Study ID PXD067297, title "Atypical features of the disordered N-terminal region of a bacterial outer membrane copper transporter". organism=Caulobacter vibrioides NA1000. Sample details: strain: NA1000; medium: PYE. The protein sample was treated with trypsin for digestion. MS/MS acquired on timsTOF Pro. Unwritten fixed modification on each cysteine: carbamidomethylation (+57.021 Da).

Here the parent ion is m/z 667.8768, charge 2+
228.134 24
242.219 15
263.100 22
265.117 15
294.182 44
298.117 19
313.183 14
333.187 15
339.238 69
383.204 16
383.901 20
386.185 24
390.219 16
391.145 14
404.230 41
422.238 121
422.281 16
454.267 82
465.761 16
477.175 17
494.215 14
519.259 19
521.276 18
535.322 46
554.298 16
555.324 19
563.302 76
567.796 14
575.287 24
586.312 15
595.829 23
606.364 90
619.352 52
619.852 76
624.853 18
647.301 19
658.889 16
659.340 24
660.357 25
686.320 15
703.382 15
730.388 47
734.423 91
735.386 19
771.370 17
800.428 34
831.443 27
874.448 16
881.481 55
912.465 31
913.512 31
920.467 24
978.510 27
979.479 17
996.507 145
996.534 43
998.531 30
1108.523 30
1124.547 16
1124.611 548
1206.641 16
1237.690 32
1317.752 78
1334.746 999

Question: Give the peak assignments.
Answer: 294.182 -> y2 | 422.238 -> y3 | 535.322 -> y4 | 606.364 -> y5 | 734.423 -> y6 | 881.481 -> y7 | 996.507 -> y8 | 1124.611 -> y9 | 1237.690 -> y10 | 619.352 -> y10++ | 339.238 -> b3 | 454.267 -> b4 | 800.428 -> b7 | 913.512 -> b8 | 404.230 -> y3-H2O | 978.510 -> y8-H2O | 979.479 -> y8-NH3 | 554.298 -> y9-NH3++ | 586.312 -> b10-NH3++ | 1334.746 -> precursor | 263.100 -> int(DF) | 313.183 -> int(QAL) | 519.259 -> int(KDFQ) | 619.852 -> y10++ isotope

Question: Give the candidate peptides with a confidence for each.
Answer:
1) PLKDFQALQFK (confidence 99%)

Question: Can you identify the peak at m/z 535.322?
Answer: The peak at m/z 535.322 is the ion y4, which here means the last 4 residues (LQFK), charge 1+.

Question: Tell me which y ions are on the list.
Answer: y2, y3, y4, y5, y6, y7, y8, y9 and y10.

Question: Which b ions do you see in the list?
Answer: b3, b4, b7 and b8.

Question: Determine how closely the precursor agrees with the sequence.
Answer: Referenced to the computed m/z of 667.8770, the error is -0.3 ppm.